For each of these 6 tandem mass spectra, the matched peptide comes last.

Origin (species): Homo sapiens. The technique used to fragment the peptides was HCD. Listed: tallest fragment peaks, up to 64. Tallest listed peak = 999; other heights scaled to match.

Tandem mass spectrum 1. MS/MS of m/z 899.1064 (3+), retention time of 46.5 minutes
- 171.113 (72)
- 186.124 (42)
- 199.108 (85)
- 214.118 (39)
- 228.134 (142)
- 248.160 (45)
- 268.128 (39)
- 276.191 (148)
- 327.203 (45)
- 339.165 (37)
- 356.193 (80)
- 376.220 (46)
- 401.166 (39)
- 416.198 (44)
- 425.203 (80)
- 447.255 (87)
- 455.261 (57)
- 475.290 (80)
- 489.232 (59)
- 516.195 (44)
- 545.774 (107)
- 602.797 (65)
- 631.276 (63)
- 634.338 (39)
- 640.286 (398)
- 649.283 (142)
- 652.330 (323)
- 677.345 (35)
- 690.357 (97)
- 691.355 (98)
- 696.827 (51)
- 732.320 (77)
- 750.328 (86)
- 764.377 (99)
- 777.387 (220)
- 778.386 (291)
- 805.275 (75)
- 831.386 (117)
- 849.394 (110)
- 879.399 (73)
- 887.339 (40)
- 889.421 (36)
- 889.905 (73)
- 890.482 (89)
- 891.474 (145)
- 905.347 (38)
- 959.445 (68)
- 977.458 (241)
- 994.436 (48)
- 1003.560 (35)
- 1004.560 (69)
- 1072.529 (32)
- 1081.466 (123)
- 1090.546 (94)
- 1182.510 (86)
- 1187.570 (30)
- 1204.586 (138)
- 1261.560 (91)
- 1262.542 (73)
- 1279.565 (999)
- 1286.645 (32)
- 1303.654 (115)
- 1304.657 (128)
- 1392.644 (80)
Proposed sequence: PTSSFETVQINVIPTSDDSSDVQTK
Est. probability: 0.99
Formula: C114H183N29O46; Residues whose order the peaks leave open: P1-T2, S3-E6, S20-D21, T24-K25
Fragment ions:
- 171.113 (72) = a2
- 186.124 (42) = int. NV-CO
- 199.108 (85) = b2
- 214.118 (39) = int. NV
- 228.134 (142) = int. VQ
- 248.160 (45) = y2
- 268.128 (39) = b3-H2O
- 276.191 (148) = none
- 327.203 (45) = int. INV
- 339.165 (37) = none
- 356.193 (80) = int. QIN
- 376.220 (46) = y3
- 401.166 (39) = int. PTSD
- 416.198 (44) = none
- 425.203 (80) = none
- 447.255 (87) = none
- 455.261 (57) = int. VQIN
- 475.290 (80) = y4
- 489.232 (59) = none
- 516.195 (44) = int. PTSDD
- 545.774 (107) = none
- 602.797 (65) = none
- 631.276 (63) = b6-H2O
- 634.338 (39) = none
- 640.286 (398) = y12++
- 649.283 (142) = b6
- 652.330 (323) = none
- 677.345 (35) = y6
- 690.357 (97) = none
- 691.355 (98) = none
- 696.827 (51) = y13++
- 732.320 (77) = b7-H2O
- 750.328 (86) = b7
- 764.377 (99) = y7
- 777.387 (220) = none
- 778.386 (291) = none
- 805.275 (75) = none
- 831.386 (117) = b8-H2O
- 849.394 (110) = b8
- 879.399 (73) = y8
- 887.339 (40) = none
- 889.421 (36) = none
- 889.905 (73) = none
- 890.482 (89) = none
- 891.474 (145) = none
- 905.347 (38) = none
- 959.445 (68) = b9-H2O
- 977.458 (241) = b9
- 994.436 (48) = y9
- 1003.560 (35) = none
- 1004.560 (69) = none
- 1072.529 (32) = b10-H2O
- 1081.466 (123) = y10
- 1090.546 (94) = b10
- 1182.510 (86) = y11
- 1187.570 (30) = none
- 1204.586 (138) = b11
- 1261.560 (91) = y12-H2O
- 1262.542 (73) = y12-NH3
- 1279.565 (999) = y12
- 1286.645 (32) = none
- 1303.654 (115) = b12
- 1304.657 (128) = b12 13C
- 1392.644 (80) = y13

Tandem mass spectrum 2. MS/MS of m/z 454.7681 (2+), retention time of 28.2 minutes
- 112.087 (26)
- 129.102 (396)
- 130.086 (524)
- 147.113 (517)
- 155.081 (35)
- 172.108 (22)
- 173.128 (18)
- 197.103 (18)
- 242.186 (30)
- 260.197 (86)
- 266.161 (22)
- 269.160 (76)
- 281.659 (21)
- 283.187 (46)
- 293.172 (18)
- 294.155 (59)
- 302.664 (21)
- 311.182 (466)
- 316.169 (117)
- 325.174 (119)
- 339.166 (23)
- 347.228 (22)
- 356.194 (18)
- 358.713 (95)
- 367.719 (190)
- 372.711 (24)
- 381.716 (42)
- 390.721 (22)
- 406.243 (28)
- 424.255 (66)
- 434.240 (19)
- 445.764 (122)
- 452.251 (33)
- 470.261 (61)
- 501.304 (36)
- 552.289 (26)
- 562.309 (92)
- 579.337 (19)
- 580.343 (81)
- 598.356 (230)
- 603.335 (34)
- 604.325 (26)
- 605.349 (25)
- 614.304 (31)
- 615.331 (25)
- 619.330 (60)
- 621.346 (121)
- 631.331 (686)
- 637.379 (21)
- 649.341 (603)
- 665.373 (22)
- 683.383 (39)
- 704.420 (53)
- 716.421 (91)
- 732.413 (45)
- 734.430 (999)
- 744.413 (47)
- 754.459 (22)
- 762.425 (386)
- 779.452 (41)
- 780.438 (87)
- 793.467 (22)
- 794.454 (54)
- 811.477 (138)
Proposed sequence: PGRPPGSIK
Est. probability: 0.99
Formula: C40H69N13O11; Residues whose order the peaks leave open: P5-G6
Fragment ions:
- 112.087 (26) = R-NH3 immonium
- 129.102 (396) = y1-H2O
- 130.086 (524) = y1-NH3
- 147.113 (517) = y1
- 155.081 (35) = b2
- 172.108 (22) = none
- 173.128 (18) = none
- 197.103 (18) = none
- 242.186 (30) = y2-H2O
- 260.197 (86) = y2
- 266.161 (22) = none
- 269.160 (76) = none
- 281.659 (21) = b6++
- 283.187 (46) = a3
- 293.172 (18) = b3-H2O
- 294.155 (59) = b3-NH3
- 302.664 (21) = none
- 311.182 (466) = b3
- 316.169 (117) = b7-H2O++
- 325.174 (119) = b7++
- 339.166 (23) = int. PPGS
- 347.228 (22) = y3
- 356.194 (18) = none
- 358.713 (95) = none
- 367.719 (190) = none
- 372.711 (24) = b8-H2O++
- 381.716 (42) = b8++
- 390.721 (22) = none
- 406.243 (28) = y8++
- 424.255 (66) = none
- 434.240 (19) = none
- 445.764 (122) = precursor-H2O++
- 452.251 (33) = int. PPGSI
- 470.261 (61) = none
- 501.304 (36) = y5
- 552.289 (26) = none
- 562.309 (92) = b6
- 579.337 (19) = none
- 580.343 (81) = y6-H2O
- 598.356 (230) = y6
- 603.335 (34) = none
- 604.325 (26) = none
- 605.349 (25) = none
- 614.304 (31) = none
- 615.331 (25) = none
- 619.330 (60) = none
- 621.346 (121) = a7
- 631.331 (686) = b7-H2O
- 637.379 (21) = none
- 649.341 (603) = b7
- 665.373 (22) = none
- 683.383 (39) = none
- 704.420 (53) = none
- 716.421 (91) = none
- 732.413 (45) = none
- 734.430 (999) = a8
- 744.413 (47) = b8-H2O
- 754.459 (22) = y7
- 762.425 (386) = b8
- 779.452 (41) = none
- 780.438 (87) = none
- 793.467 (22) = y8-H2O
- 794.454 (54) = y8-NH3
- 811.477 (138) = y8

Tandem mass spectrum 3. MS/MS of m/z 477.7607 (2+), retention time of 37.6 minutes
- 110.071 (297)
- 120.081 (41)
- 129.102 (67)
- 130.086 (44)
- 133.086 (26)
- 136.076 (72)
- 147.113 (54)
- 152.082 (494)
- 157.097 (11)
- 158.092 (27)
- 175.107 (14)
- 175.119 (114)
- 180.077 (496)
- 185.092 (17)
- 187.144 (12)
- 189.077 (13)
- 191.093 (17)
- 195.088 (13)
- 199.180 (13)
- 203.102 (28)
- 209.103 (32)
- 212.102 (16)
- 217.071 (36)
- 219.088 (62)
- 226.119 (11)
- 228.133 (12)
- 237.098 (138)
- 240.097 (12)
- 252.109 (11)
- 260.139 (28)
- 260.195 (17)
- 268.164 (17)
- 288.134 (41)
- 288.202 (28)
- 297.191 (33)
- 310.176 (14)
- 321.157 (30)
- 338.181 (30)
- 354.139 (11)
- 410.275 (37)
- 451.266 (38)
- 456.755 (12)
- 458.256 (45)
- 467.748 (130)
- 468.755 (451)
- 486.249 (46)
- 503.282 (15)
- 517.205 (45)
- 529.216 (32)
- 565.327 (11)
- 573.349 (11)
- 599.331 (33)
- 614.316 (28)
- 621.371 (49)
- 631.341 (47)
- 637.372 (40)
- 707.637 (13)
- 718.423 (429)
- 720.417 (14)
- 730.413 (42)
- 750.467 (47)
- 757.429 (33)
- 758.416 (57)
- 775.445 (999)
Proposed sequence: [+42.0106]-HGPGLIYR
Est. probability: 0.99
Formula: C44H67N13O11; Residues whose order the peaks leave open: G4-L5
Fragment ions:
- 110.071 (297) = H immonium
- 120.081 (41) = none
- 129.102 (67) = none
- 130.086 (44) = none
- 133.086 (26) = none
- 136.076 (72) = Y immonium
- 147.113 (54) = none
- 152.082 (494) = a1
- 157.097 (11) = none
- 158.092 (27) = y1-NH3
- 175.107 (14) = none
- 175.119 (114) = y1
- 180.077 (496) = b1
- 185.092 (17) = none
- 187.144 (12) = none
- 189.077 (13) = none
- 191.093 (17) = none
- 195.088 (13) = none
- 199.180 (13) = none
- 203.102 (28) = none
- 209.103 (32) = a2
- 212.102 (16) = int. GPG
- 217.071 (36) = none
- 219.088 (62) = b2-H2O
- 226.119 (11) = none
- 228.133 (12) = none
- 237.098 (138) = b2
- 240.097 (12) = none
- 252.109 (11) = none
- 260.139 (28) = none
- 260.195 (17) = none
- 268.164 (17) = int. PGL
- 288.134 (41) = none
- 288.202 (28) = none
- 297.191 (33) = none
- 310.176 (14) = none
- 321.157 (30) = y2-NH3
- 338.181 (30) = y2
- 354.139 (11) = none
- 410.275 (37) = none
- 451.266 (38) = y3
- 456.755 (12) = none
- 458.256 (45) = none
- 467.748 (130) = none
- 468.755 (451) = precursor-H2O++
- 486.249 (46) = b5-H2O
- 503.282 (15) = none
- 517.205 (45) = none
- 529.216 (32) = none
- 565.327 (11) = none
- 573.349 (11) = none
- 599.331 (33) = b6-H2O
- 614.316 (28) = none
- 621.371 (49) = y5
- 631.341 (47) = none
- 637.372 (40) = none
- 707.637 (13) = none
- 718.423 (429) = y6
- 720.417 (14) = none
- 730.413 (42) = none
- 750.467 (47) = none
- 757.429 (33) = none
- 758.416 (57) = y7-NH3
- 775.445 (999) = y7

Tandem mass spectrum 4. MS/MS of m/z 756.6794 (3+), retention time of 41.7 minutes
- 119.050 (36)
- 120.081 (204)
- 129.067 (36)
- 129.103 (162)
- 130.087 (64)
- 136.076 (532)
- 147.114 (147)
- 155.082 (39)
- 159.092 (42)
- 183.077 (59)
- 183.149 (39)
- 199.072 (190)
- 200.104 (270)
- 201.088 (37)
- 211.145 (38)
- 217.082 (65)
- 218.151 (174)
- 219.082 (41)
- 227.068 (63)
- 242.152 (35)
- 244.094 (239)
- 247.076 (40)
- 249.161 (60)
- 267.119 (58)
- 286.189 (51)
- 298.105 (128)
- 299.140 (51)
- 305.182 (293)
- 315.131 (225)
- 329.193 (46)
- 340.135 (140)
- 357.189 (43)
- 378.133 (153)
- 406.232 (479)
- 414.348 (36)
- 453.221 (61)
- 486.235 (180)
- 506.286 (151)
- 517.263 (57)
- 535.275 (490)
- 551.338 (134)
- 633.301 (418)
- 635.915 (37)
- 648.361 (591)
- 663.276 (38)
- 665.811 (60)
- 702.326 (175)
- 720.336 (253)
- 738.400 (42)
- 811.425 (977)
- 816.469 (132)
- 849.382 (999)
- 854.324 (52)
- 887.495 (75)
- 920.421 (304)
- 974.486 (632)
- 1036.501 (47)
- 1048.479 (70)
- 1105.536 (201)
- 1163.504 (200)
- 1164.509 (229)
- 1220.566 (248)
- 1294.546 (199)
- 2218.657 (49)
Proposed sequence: RAEEFSEAQDMYYLETSAK
Est. probability: 0.99
Formula: C98H146N24O36S; Residues whose order the peaks leave open: R1-E3
Fragment ions:
- 119.050 (36) = none
- 120.081 (204) = F immonium
- 129.067 (36) = none
- 129.103 (162) = y1-H2O
- 130.087 (64) = y1-NH3
- 136.076 (532) = Y immonium
- 147.114 (147) = y1
- 155.082 (39) = none
- 159.092 (42) = none
- 183.077 (59) = int. AE-H2O
- 183.149 (39) = none
- 199.072 (190) = int. SE-H2O
- 200.104 (270) = int. AQ
- 201.088 (37) = int. AE
- 211.145 (38) = none
- 217.082 (65) = int. SE
- 218.151 (174) = y2
- 219.082 (41) = int. DM-CO
- 227.068 (63) = none
- 242.152 (35) = none
- 244.094 (239) = int. QD
- 247.076 (40) = int. DM
- 249.161 (60) = none
- 267.119 (58) = none
- 286.189 (51) = none
- 298.105 (128) = none
- 299.140 (51) = none
- 305.182 (293) = y3
- 315.131 (225) = int. AQD
- 329.193 (46) = a3
- 340.135 (140) = none
- 357.189 (43) = b3
- 378.133 (153) = none
- 406.232 (479) = y4
- 414.348 (36) = none
- 453.221 (61) = none
- 486.235 (180) = b4
- 506.286 (151) = none
- 517.263 (57) = y5-H2O
- 535.275 (490) = y5
- 551.338 (134) = none
- 633.301 (418) = b5
- 635.915 (37) = none
- 648.361 (591) = y6
- 663.276 (38) = none
- 665.811 (60) = y11-H2O++
- 702.326 (175) = b6-H2O
- 720.336 (253) = b6
- 738.400 (42) = none
- 811.425 (977) = y7
- 816.469 (132) = none
- 849.382 (999) = b7
- 854.324 (52) = none
- 887.495 (75) = none
- 920.421 (304) = b8
- 974.486 (632) = y8
- 1036.501 (47) = none
- 1048.479 (70) = b9
- 1105.536 (201) = y9
- 1163.504 (200) = b10
- 1164.509 (229) = b10 13C
- 1220.566 (248) = y10
- 1294.546 (199) = b11
- 2218.657 (49) = none

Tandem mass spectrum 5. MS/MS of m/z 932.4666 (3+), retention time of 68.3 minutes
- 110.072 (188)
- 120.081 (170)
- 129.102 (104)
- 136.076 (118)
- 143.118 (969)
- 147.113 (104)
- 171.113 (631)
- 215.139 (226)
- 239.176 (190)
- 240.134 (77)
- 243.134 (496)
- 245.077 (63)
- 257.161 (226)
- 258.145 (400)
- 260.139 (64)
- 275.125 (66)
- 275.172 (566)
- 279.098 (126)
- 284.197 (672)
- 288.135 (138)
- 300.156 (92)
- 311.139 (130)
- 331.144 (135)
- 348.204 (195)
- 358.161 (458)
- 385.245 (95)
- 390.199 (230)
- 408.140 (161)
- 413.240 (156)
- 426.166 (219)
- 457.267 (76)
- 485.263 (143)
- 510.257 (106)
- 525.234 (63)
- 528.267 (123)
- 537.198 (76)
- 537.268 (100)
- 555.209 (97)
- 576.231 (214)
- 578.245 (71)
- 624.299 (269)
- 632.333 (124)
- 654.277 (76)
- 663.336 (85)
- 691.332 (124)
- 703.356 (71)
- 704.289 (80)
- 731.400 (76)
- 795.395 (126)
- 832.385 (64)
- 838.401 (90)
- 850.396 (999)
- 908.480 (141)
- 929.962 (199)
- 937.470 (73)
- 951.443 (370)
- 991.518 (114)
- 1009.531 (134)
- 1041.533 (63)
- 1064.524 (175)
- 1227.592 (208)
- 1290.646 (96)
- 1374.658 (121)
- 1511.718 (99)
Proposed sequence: GLLEDYFVPLHHFYLTPESFDQK
Est. probability: 0.99
Formula: C134H187N29O37; Residues whose order the peaks leave open: G1-L2, P9-H11, P17-E18
Fragment ions:
- 110.072 (188) = H immonium
- 120.081 (170) = F immonium
- 129.102 (104) = y1-H2O
- 136.076 (118) = Y immonium
- 143.118 (969) = a2
- 147.113 (104) = y1
- 171.113 (631) = b2
- 215.139 (226) = int. LT
- 239.176 (190) = none
- 240.134 (77) = none
- 243.134 (496) = int. LE
- 245.077 (63) = int. ED
- 257.161 (226) = y2-H2O
- 258.145 (400) = y2-NH3
- 260.139 (64) = none
- 275.125 (66) = int. HH
- 275.172 (566) = y2
- 279.098 (126) = int. DY
- 284.197 (672) = b3
- 288.135 (138) = none
- 300.156 (92) = none
- 311.139 (130) = int. YF
- 331.144 (135) = none
- 348.204 (195) = int. PLH
- 358.161 (458) = int. LED
- 385.245 (95) = a4
- 390.199 (230) = y3
- 408.140 (161) = int. EDY
- 413.240 (156) = b4
- 426.166 (219) = int. DYF
- 457.267 (76) = none
- 485.263 (143) = int. PLHH
- 510.257 (106) = b5-H2O
- 525.234 (63) = int. DYFV
- 528.267 (123) = b5
- 537.198 (76) = none
- 537.268 (100) = y4
- 555.209 (97) = int. EDYF
- 576.231 (214) = int. PESFD
- 578.245 (71) = none
- 624.299 (269) = y5
- 632.333 (124) = int. PLHHF
- 654.277 (76) = none
- 663.336 (85) = a6
- 691.332 (124) = b6
- 703.356 (71) = none
- 704.289 (80) = int. PESFDQ
- 731.400 (76) = none
- 795.395 (126) = int. PLHHFY
- 832.385 (64) = y7-H2O
- 838.401 (90) = b7
- 850.396 (999) = y7
- 908.480 (141) = none
- 929.962 (199) = y15++
- 937.470 (73) = b8
- 951.443 (370) = y8
- 991.518 (114) = none
- 1009.531 (134) = none
- 1041.533 (63) = none
- 1064.524 (175) = y9
- 1227.592 (208) = y10
- 1290.646 (96) = none
- 1374.658 (121) = y11
- 1511.718 (99) = y12

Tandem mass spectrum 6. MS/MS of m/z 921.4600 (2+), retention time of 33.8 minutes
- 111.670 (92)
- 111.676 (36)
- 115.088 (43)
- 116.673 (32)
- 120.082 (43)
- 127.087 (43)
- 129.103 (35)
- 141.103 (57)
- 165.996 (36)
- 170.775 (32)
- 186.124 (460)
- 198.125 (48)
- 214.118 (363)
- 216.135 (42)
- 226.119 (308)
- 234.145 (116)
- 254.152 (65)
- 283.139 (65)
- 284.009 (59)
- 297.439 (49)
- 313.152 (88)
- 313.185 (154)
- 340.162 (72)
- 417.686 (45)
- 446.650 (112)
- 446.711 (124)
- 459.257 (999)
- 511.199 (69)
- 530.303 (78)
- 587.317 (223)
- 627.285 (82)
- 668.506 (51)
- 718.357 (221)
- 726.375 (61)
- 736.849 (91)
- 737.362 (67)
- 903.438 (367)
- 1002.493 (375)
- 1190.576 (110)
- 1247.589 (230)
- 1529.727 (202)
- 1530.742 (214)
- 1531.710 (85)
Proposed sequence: NVVGPQGGMVGQMGAPQSK
Est. probability: 0.99
Formula: C76H128N24O25S2; Residues whose order the peaks leave open: N1-V2, P5-Q6, G8-M9, G11-Q12, P16-Q17, S18-K19
Fragment ions:
- 111.670 (92) = none
- 111.676 (36) = none
- 115.088 (43) = none
- 116.673 (32) = none
- 120.082 (43) = none
- 127.087 (43) = none
- 129.103 (35) = y1-H2O
- 141.103 (57) = none
- 165.996 (36) = none
- 170.775 (32) = none
- 186.124 (460) = a2
- 198.125 (48) = int. PQ-CO
- 214.118 (363) = b2
- 216.135 (42) = y2-H2O
- 226.119 (308) = int. PQ
- 234.145 (116) = y2
- 254.152 (65) = int. VGP
- 283.139 (65) = int. GPQ
- 284.009 (59) = none
- 297.439 (49) = none
- 313.152 (88) = int. PQS
- 313.185 (154) = b3
- 340.162 (72) = int. GPQG
- 417.686 (45) = none
- 446.650 (112) = none
- 446.711 (124) = none
- 459.257 (999) = y4
- 511.199 (69) = none
- 530.303 (78) = y5
- 587.317 (223) = y6
- 627.285 (82) = none
- 668.506 (51) = none
- 718.357 (221) = y7
- 726.375 (61) = none
- 736.849 (91) = y15++
- 737.362 (67) = none
- 903.438 (367) = y9
- 1002.493 (375) = y10
- 1190.576 (110) = y12
- 1247.589 (230) = y13
- 1529.727 (202) = y16
- 1530.742 (214) = y16 13C
- 1531.710 (85) = none